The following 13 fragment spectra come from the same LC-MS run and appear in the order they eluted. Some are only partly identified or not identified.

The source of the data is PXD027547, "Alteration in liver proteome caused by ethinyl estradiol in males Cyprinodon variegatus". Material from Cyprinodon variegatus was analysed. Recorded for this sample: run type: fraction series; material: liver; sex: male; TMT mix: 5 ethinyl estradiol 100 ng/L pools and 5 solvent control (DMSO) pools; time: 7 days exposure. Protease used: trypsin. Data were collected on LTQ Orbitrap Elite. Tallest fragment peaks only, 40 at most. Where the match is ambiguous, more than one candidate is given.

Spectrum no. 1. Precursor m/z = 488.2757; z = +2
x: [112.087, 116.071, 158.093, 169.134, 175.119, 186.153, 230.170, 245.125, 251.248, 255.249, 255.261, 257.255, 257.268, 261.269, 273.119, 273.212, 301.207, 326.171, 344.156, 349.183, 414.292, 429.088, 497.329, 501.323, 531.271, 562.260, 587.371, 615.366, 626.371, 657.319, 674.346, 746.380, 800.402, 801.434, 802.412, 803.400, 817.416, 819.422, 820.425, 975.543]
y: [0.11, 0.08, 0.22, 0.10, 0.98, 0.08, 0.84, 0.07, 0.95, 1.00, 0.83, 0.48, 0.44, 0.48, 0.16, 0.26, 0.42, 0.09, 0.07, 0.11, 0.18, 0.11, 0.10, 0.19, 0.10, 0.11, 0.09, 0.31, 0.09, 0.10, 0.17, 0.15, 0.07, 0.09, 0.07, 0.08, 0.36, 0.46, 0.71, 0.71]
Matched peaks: y1+ +R at 175.119 | y5+ at 562.260 | b1+ +[+229.1629]-A at 301.207 | b2+ +I at 414.292 | b3+ +S at 501.323 | b4+ +N at 615.366 | b6+ +AD at 801.434 | y1-NH3+ at 158.093 | y2-NH3+ at 273.119 | y3-NH3+ at 344.156 | a1+ at 273.212 | a4+ at 587.371 | p+ at 975.543 | immonium R-NH3 at 112.087 | tag ion at 230.170
Candidates, best first:
* [+229.1629]-AISNADR	very high

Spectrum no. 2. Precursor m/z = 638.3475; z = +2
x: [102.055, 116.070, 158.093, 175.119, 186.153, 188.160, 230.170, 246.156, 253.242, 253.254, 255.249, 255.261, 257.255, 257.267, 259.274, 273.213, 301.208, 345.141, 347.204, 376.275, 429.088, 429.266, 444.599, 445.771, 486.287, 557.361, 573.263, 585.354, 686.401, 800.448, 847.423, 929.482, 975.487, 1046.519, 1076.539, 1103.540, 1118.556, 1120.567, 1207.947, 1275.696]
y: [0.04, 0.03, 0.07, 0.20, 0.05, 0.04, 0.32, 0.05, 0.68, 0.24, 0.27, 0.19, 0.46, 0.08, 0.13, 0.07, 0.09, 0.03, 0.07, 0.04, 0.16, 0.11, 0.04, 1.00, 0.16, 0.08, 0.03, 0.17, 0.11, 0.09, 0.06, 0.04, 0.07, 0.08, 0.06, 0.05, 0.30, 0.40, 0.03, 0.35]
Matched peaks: y1+ +R at 175.119 | y2+ +A at 246.156 | y3+ +T at 347.204 | y8+ at 847.423 | y9+ +Q at 975.487 | b1+ +[+229.1629]-A at 301.208 | b2+ +Q at 429.266 | b3+ +G at 486.287 | b4+ +V at 585.354 | b5+ +T at 686.401 | b6+ +N at 800.448 | b7+ +E at 929.482 | y1-NH3+ at 158.093 | y5-NH3+ at 573.263 | a1+ at 273.213 | a4+ at 557.361 | TNE internal at 345.141 | immonium E at 102.055 | tag ion at 230.170
Candidates, best first:
* [+229.1629]-AQGVTNETAR	very high

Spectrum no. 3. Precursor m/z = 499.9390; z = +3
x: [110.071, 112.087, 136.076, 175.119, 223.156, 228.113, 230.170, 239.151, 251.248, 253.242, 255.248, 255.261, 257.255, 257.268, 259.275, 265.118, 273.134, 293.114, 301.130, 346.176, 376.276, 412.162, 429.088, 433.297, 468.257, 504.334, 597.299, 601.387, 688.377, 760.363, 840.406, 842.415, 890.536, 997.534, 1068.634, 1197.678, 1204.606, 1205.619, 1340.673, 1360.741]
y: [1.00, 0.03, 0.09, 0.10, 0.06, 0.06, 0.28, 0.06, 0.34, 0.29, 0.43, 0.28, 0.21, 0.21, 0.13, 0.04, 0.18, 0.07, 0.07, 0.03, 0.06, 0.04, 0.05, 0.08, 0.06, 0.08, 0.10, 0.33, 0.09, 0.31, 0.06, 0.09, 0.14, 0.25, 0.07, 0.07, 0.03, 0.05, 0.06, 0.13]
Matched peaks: y1+ +K[+229.1629] at 376.276 | y2+ +G at 433.297 | y3+ +A at 504.334 | y4+ +P at 601.387 | y8+ at 1068.634 | y9+ +E at 1197.678 | y10+ +Y at 1360.741 | b2+ +HY at 301.130 | b3-H2O+ at 412.162 | a2+ at 273.134 | VRPD internal at 468.257 | immonium H at 110.071 | immonium R-NH3 at 112.087 | immonium Y at 136.076 | tag ion at 230.170
Candidates, best first:
* HYEVRPDPAGK[+229.1629]	very high

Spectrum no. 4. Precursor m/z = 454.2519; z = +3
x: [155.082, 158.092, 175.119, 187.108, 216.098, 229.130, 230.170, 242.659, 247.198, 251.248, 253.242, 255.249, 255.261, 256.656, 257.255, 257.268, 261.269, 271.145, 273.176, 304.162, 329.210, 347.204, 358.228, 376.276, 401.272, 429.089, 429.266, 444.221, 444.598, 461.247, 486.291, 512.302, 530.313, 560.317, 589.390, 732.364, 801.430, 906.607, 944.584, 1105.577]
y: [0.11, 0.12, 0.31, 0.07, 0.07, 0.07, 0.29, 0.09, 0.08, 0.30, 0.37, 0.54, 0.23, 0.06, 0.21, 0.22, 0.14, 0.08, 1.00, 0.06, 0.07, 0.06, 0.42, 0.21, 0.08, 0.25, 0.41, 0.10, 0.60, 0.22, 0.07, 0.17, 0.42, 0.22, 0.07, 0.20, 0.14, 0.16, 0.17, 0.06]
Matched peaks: y1+ +R at 175.119 | y3+ +TA at 347.204 | y4+ +N at 461.247 | y5+ +V at 560.317 | y7+ +GD at 732.364 | b1+ +[+229.1629]-Q at 358.228 | b2+ +A at 429.266 | b3+ +T at 530.313 | b6+ +VGD at 801.430 | y1-NH3+ at 158.092 | y2-NH3+ at 229.130 | y4-NH3+ at 444.221 | b3-H2O+ at 512.302 | a2+ at 401.272 | tag ion at 230.170
Candidates, best first:
* [+229.1629]-QATVGDVNTAR	very high

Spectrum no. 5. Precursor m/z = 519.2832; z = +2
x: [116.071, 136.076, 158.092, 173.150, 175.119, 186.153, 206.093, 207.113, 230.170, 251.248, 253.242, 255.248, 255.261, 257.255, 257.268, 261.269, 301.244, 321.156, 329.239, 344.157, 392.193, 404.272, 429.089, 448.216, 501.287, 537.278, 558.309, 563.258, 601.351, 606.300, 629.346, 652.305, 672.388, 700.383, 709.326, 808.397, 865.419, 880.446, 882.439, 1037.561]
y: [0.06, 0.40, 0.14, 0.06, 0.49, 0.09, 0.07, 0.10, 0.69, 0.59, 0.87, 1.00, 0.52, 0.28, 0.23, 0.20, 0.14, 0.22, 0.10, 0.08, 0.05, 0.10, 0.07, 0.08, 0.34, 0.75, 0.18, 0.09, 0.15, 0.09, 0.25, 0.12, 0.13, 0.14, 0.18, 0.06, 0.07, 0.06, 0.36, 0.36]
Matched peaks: y1+ +R at 175.119 | y5+ at 537.278 | y6+ +N[+0.9840] at 652.305 | y7+ +G at 709.326 | b1+ +[+229.1629]-V at 329.239 | b3+ +GN[+0.9840] at 501.287 | b4+ +G at 558.309 | b5+ +A at 629.346 | b6+ +A at 700.383 | y1-NH3+ at 158.092 | y2-NH3+ at 321.156 | y3-NH3+ at 392.193 | a1+ at 301.244 | a5+ at 601.351 | a6+ at 672.388 | p+ at 1037.561 | immonium Y at 136.076 | tag ion at 230.170
Candidates, best first:
* [+229.1629]-VGN[+0.9840]GAAYR	very high

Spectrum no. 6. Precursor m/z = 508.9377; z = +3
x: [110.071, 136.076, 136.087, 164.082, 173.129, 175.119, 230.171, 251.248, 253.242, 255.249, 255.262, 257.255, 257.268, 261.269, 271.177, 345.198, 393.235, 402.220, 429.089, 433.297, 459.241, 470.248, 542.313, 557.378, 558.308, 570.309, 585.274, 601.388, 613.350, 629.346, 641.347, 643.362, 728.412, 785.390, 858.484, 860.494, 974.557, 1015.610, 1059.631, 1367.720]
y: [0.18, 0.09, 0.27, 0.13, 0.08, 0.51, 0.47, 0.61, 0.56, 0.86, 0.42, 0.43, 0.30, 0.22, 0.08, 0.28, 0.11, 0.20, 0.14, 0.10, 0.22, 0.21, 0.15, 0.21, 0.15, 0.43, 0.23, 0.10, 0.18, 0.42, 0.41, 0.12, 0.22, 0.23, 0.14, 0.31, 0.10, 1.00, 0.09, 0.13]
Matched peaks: y1+ +R at 175.119 | y4+ +ASH at 470.248 | y5+ +D at 585.274 | y7+ +SI at 785.390 | b1+ +[+229.1629]-N[+0.9840] at 345.198 | b2+ +G at 402.220 | b4+ +PA at 570.309 | b5+ +A at 641.347 | a4+ at 542.313 | a5+ at 613.350 | immonium H at 110.071 | tag ion at 230.171
Candidates, best first:
* [+229.1629]-N[+0.9840]GPAAVSIDASHR	very high

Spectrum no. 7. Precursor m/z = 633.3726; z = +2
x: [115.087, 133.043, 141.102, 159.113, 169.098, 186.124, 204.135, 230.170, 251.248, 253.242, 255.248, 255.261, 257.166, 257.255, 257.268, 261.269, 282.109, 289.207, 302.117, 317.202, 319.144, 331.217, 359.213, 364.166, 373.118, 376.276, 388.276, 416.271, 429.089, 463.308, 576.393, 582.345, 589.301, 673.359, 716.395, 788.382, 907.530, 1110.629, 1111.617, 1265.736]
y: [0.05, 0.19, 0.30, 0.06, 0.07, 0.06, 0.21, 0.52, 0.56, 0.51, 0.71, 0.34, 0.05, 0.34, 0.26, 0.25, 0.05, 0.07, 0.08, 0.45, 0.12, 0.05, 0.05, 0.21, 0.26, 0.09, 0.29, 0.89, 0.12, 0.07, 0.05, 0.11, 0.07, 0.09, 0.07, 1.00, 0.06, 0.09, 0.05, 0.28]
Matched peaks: y1+ +K[+229.1629] at 376.276 | y2+ +S at 463.308 | y3+ +L at 576.393 | y6+ +TET at 907.530 | b1+ +[+229.1629]-E at 359.213 | b3+ +TE at 589.301 | a1+ at 331.217 | p+ at 1265.736 | tag ion at 230.170
Candidates, best first:
* [+229.1629]-ETETLSK[+229.1629]	low

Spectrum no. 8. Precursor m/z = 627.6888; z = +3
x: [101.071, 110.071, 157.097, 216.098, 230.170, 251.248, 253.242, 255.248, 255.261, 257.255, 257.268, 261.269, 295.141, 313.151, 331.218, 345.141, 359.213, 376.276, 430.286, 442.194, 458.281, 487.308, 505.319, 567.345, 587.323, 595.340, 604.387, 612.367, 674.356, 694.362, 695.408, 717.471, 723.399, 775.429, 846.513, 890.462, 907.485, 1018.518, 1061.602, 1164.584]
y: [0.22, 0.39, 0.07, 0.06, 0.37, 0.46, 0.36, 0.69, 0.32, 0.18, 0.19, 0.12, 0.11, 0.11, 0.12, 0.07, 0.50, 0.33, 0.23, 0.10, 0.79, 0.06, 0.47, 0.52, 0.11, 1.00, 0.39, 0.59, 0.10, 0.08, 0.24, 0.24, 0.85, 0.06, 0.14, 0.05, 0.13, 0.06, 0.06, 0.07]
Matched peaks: y1+ +K[+229.1629] at 376.276 | y2+ +E at 505.319 | y3+ +V at 604.387 | y4+ +L at 717.471 | y5+ +E at 846.513 | y7+ +SQ at 1061.602 | b1+ +[+229.1629]-E at 359.213 | b2+ +V at 458.281 | b3+ +H at 595.340 | b4+ +Q at 723.399 | b6+ +PS at 907.485 | b8+ +QE at 1164.584 | y2-H2O+ at 487.308 | b6-NH3+ at 890.462 | b7-NH3+ at 1018.518 | a1+ at 331.218 | a2+ at 430.286 | a3+ at 567.345 | a4+ at 695.408 | SQ internal at 216.098 | QPS-H2O internal at 295.141 | QPS internal at 313.151 | SQE internal at 345.141 | PSQE internal at 442.194 | immonium Q at 101.071 | immonium H at 110.071 | tag ion at 230.170
Candidates, best first:
* [+229.1629]-EVHQPSQELVEK[+229.1629]	very high

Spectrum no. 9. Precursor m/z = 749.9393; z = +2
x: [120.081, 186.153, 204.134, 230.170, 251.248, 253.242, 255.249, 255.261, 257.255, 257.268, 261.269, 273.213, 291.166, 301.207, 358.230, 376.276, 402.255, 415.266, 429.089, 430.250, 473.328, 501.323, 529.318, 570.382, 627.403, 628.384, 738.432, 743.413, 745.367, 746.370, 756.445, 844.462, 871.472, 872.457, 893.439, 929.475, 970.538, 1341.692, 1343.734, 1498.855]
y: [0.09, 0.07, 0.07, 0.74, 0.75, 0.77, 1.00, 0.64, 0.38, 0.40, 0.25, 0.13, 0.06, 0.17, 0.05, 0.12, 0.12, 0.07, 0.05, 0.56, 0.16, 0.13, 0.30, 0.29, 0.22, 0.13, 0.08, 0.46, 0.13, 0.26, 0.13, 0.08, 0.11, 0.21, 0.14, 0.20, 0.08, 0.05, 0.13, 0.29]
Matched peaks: y1+ +K[+229.1629] at 376.276 | y2+ +P at 473.328 | y3+ +P at 570.382 | y4+ +G at 627.403 | y5+ +E at 756.445 | y6+ +D at 871.472 | y7+ +V at 970.538 | b1+ +[+229.1629]-A at 301.207 | b2+ +E at 430.250 | b3+ +V at 529.318 | b4+ +V at 628.384 | b5+ +D at 743.413 | b6+ +E at 872.457 | b7+ +G at 929.475 | y5-H2O+ at 738.432 | a1+ at 273.213 | a2+ at 402.255 | a3+ at 501.323 | a6+ at 844.462 | p+ at 1498.855 | tag ion at 230.170
Candidates, best first:
* [+229.1629]-AEVVDEGPPK[+229.1629]	high

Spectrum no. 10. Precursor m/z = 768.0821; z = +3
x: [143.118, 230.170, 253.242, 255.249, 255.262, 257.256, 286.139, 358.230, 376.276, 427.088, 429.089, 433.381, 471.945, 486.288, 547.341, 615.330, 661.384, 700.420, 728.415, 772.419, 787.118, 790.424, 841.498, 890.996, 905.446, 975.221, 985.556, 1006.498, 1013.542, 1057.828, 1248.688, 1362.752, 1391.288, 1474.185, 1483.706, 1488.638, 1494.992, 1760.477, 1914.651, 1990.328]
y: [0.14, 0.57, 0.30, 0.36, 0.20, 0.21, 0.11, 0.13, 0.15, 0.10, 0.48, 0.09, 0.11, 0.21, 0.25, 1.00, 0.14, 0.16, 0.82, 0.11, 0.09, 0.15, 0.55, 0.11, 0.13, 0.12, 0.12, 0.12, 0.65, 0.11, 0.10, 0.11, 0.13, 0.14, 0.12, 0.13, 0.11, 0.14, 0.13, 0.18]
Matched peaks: y1+ +K[+229.1629] at 376.276 | y3+ +GN at 547.341 | y4+ +N at 661.384 | y5+ +E at 790.424 | y6+ +D at 905.446 | y7+ +T at 1006.498 | b1+ +[+229.1629]-Q at 358.230 | b2+ +Q at 486.288 | b3+ +E at 615.330 | b4+ +I at 728.415 | b5+ +L at 841.498 | b7+ +N[+0.9840]G at 1013.542 | y5-H2O+ at 772.419 | a4+ at 700.420 | a7+ at 985.556 | LN[+0.9840]G internal at 286.139 | tag ion at 230.170
Candidates, best first:
* [+229.1629]-QQEILN[+0.9840]GIAVTDENGNK[+229.1629]	high

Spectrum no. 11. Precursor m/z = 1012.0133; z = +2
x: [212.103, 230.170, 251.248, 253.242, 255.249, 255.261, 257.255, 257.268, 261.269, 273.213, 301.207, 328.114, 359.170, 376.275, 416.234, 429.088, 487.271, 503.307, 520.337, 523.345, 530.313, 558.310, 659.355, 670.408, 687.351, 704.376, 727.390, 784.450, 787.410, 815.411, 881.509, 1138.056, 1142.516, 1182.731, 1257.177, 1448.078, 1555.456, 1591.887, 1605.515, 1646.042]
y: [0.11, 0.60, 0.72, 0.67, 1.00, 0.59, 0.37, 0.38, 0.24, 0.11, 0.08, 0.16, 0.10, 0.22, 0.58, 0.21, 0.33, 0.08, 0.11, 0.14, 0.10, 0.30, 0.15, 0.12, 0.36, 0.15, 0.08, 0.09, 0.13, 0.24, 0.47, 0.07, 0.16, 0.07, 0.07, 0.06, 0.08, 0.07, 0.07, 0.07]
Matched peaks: y1+ +K[+229.1629] at 376.275 | y2+ +F at 523.345 | y3+ +F at 670.408 | y4+ +N at 784.450 | y5+ +P at 881.509 | b1+ +[+229.1629]-A at 301.207 | b2+ +D at 416.234 | b3+ +A at 487.271 | b4+ +A at 558.310 | b5+ +E at 687.351 | b6+ +Q at 815.411 | b9+ +PDD at 1142.516 | a1+ at 273.213 | a4+ at 530.313 | a5+ at 659.355 | a6+ at 787.410 | PDD internal at 328.114 | PNF internal at 359.170 | tag ion at 230.170
Candidates, best first:
* [+229.1629]-ADAAEQPDDPNFFK[+229.1629]	very high

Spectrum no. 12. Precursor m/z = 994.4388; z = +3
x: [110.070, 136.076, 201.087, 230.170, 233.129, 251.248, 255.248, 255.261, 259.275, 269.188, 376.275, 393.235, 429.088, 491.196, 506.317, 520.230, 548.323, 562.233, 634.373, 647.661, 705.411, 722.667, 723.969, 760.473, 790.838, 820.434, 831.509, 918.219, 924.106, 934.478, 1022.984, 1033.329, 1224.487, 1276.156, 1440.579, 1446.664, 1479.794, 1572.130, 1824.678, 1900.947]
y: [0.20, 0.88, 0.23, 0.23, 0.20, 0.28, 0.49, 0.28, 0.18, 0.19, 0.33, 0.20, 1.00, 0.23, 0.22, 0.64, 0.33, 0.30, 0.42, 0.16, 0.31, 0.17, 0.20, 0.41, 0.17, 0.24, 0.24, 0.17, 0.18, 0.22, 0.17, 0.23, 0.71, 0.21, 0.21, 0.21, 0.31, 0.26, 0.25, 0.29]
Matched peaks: y4+ at 520.230 | y10+ at 1224.487 | b1+ +[+229.1629]-Y at 393.235 | b2+ +I at 506.317 | b3+ +Q at 634.373 | b4+ +A at 705.411 | b5+ +N[+0.9840] at 820.434 | b7+ +GG at 934.478 | immonium Y at 136.076 | tag ion at 230.170
Candidates, best first:
* [+229.1629]-YIQAN[+0.9840]GGIDTEDSYPYEAEDGQC[+57.0215]R	moderate

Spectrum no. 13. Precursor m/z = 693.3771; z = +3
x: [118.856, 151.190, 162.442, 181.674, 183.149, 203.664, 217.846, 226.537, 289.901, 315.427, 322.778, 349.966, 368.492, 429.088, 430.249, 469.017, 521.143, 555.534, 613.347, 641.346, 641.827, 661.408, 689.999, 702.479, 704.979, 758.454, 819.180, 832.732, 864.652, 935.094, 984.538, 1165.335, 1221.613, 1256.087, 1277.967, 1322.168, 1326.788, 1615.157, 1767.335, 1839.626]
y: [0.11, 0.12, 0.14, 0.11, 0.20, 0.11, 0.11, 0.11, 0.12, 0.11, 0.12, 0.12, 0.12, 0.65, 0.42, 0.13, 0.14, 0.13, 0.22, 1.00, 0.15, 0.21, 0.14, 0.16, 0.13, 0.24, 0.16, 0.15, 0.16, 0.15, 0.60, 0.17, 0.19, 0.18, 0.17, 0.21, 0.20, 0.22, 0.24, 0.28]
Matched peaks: y5+ at 661.408 | y6+ +P at 758.454 | y8+ +PE at 984.538 | b2+ +[+229.1629]-AE at 430.249 | b4+ +PN at 641.346 | a4+ at 613.347
Candidates, best first:
* [+229.1629]-AEPNPIQDPEPLPYLR	moderate